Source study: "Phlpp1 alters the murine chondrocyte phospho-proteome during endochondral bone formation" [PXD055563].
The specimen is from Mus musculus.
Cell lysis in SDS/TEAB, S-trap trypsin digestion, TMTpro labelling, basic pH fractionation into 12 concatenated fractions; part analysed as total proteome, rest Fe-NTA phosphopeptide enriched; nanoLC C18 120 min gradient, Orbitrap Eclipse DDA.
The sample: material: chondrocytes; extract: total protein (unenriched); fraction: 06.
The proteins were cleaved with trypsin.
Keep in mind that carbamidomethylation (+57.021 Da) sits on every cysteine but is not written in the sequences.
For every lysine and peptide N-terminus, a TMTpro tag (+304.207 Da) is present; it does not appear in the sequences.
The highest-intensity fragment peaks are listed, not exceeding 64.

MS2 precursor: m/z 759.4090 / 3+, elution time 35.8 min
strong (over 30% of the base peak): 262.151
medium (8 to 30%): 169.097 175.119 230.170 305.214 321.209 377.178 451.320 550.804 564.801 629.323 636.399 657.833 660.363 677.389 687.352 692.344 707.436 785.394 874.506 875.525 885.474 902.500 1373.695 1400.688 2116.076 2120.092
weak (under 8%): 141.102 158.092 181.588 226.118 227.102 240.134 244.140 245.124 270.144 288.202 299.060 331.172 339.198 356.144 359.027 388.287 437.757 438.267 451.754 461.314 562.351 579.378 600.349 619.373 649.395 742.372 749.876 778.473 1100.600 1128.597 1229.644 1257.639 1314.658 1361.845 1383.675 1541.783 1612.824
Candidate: RSEPQPEEGSPAAGQK
Probability: 99%
Theoretical neutral mass: 2275.2054 Da | Error: -0.1 ppm | Matched intensity: 45%
What each peak is: 451.320 [y1], 579.378 [y2], 636.399 [y3], 707.436 [y4], 778.473 [y5], 875.525 [y6], 438.267 [y6++], 461.314 [b1], 677.389 [b3], 339.198 [b3++], 902.500 [b5], 451.754 [b5++], 1128.597 [b7], 564.801 [b7++], 1257.639 [b8], 629.323 [b8++], 1314.658 [b9], 657.833 [b9++], 749.876 [b11++], 785.394 [b12++], 562.351 [y2-NH3], 619.373 [y3-NH3], 660.363 [b3-NH3], 885.474 [b5-NH3], 1383.675 [b10-H2O], 692.344 [b10-H2O++], 649.395 [a3], 874.506 [a5], 1100.600 [a7], 1229.644 [a8], 240.134 [int PAA], 356.144 [int PEE], 305.214 [cleaved tag]